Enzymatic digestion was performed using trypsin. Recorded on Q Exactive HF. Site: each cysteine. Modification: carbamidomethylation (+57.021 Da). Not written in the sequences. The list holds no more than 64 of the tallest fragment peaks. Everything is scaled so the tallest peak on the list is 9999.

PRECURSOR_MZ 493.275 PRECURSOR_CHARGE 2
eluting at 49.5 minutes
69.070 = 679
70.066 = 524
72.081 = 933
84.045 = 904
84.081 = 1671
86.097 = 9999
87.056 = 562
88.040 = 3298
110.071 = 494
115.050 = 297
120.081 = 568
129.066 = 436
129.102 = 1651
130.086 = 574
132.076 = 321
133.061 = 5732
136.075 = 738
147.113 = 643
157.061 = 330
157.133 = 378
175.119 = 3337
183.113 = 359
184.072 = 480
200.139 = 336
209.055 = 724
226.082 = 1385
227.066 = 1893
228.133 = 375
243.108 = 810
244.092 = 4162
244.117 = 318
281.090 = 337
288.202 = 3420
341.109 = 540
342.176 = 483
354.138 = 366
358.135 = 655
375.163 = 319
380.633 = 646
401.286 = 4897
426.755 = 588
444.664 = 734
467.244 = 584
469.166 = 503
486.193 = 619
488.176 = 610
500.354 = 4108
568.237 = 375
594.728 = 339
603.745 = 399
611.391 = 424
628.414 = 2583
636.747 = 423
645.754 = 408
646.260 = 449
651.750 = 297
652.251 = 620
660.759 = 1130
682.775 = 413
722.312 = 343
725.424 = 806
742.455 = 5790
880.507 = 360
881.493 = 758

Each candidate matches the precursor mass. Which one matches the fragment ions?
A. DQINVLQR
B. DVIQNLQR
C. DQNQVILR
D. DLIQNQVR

C - DQNQVILR.

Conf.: 99%
Annotation: y1 175.119, y2 288.202, y3 401.286, y4 500.354, y5 628.414, y6 742.455, b2 244.092, b3 358.135, b4 486.193, y5-NH3 611.391, y6-NH3 725.424, b2-H2O 226.082, b2-NH3 227.066, b3-NH3 341.109, b4-NH3 469.166, b5-NH3 568.237, a1 88.040, internal-QV-CO 200.139, internal-QV 228.133, internal-QN 243.108, internal-NQV 342.176, immonium V 72.081, immonium Q-NH3 84.045, immonium L/I 86.097, immonium N 87.056